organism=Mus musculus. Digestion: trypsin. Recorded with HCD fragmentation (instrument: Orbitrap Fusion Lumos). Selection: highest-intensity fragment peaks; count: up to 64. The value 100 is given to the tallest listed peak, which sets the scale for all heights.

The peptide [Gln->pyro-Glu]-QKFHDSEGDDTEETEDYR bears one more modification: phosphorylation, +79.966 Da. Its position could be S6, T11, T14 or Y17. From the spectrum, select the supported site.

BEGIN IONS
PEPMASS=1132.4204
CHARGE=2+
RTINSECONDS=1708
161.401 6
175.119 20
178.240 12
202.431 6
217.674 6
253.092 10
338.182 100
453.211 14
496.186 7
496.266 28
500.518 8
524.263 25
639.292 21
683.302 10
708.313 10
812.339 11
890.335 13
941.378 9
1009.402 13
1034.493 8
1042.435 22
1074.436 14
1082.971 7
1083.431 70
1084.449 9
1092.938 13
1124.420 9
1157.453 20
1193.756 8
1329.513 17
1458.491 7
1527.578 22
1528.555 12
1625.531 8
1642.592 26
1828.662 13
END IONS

Site = S6; peptide = [Gln->pyro-Glu]-QKFHDS[Phospho]EGDDTEETEDYR. On the basis of y8 at 1042.435, y9 at 1157.453 and y11 at 1329.513, the site that fits is S6, not T11. y8 at 1042.435, y9 at 1157.453 and y11 at 1329.513 can be matched with the modification on S6, but not with it on T14. Localization to S6 is in line with y2 at 338.182, y8 at 1042.435 and y9 at 1157.453; localization to Y17 is not.

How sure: secure
Peak labels: 175.119 = y1, 253.092 = internal HD, 338.182 = y2, 453.211 = y3, 496.266 = a4, 524.263 = b4, 639.292 = b5, 683.302 = y5, 708.313 = b6-H3PO4, 812.339 = y6, 890.335 = y15-H3PO4(2+), 941.378 = y7, 1009.402 = b9-H3PO4, 1042.435 = y8, 1083.431 = prec-H3PO4(2+), 1124.420 = b10-H3PO4, 1157.453 = y9, 1329.513 = y11, 1527.578 = y13-H3PO4, 1625.531 = y13, 1642.592 = y14-H3PO4, 1828.662 = b16-H3PO4